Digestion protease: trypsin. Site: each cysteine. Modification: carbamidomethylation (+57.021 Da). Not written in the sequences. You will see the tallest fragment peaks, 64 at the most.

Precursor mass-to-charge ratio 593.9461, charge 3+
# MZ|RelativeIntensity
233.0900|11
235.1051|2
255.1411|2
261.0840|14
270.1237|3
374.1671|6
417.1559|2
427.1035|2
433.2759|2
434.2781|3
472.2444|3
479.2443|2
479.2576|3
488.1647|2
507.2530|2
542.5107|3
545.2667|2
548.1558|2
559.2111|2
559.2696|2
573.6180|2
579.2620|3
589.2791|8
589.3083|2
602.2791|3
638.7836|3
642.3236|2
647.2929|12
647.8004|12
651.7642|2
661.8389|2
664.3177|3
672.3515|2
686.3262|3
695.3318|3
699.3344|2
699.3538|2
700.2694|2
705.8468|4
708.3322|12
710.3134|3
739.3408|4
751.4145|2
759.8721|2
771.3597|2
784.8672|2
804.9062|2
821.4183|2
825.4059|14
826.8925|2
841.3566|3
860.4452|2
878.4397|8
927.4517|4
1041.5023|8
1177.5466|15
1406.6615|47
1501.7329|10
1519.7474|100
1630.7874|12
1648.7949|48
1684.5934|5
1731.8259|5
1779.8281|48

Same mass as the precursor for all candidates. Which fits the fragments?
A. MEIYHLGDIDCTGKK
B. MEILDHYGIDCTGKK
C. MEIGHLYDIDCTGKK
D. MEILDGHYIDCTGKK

Answer: B
Matches (b and y ions) = 7 for A, 12 for B, 7 for C and 9 for D.

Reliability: confident, 99%
Fragment assignments: 374.1671 (b3), 433.2759 (y4), 479.2576 (internal ILDH), 507.2530 (y13^3), 602.2791 (b5), 638.7836 (y11-NH3^2), 647.2929 (y11^2), 647.8004 (y11^2 13C), 695.3318 (y12-NH3^2), 708.3322 (y6), 739.3408 (b6), 821.4183 (y7), 878.4397 (y8), 1041.5023 (y9), 1406.6615 (y12), 1501.7329 (y13-H2O), 1519.7474 (y13), 1630.7874 (y14-H2O), 1648.7949 (y14), 1779.8281 (precursor)